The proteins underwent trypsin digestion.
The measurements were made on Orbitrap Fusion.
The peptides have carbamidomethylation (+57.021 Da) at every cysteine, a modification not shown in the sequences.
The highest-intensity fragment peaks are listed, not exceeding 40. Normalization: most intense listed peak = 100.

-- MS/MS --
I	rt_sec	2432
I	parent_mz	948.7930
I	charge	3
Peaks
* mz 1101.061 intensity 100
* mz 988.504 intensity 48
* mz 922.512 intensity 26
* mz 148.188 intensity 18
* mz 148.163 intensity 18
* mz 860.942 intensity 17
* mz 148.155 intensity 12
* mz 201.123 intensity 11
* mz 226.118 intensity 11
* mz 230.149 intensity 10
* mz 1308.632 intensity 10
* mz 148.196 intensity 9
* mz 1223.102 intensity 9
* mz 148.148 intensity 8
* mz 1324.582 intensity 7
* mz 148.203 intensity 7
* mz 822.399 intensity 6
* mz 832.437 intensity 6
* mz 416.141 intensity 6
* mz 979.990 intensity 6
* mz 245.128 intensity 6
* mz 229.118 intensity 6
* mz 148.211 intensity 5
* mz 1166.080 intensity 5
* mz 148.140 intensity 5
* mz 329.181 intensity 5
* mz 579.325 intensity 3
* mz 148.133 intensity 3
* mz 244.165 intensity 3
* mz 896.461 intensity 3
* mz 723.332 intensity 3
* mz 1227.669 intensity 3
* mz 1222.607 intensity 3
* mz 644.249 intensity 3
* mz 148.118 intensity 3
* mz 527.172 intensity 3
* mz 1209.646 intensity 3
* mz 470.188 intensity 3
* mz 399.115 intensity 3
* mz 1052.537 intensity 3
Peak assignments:
579.33 y5
922.51 y8 +PFV
1209.65 y11 +GMV
860.94 y15++
896.46 y16++ +A
988.50 y18++ +PS
1052.54 y19++ +Q
1101.06 y20++ +P
1222.61 y22++ +NE
1308.63 y24++ +GD
229.12 b2 +VE
644.25 b6
979.99 y18-NH3++
201.12 a2
226.12 int(PQ)
245.13 int(PF)
416.14 int(EGDN)
Candidates, best first:
* VEGDNEPQPSAPREEGMVPFVFVGTR (0.90)
Elemental formula: C124H190N34O41S | Calculated mass: 2843.3548 Da | Mass error: +0.8 ppm | Share of listed intensity explained: 63% | Backbone bonds with an ion: 10 of 25 | Neutral mass: 2843.357 Da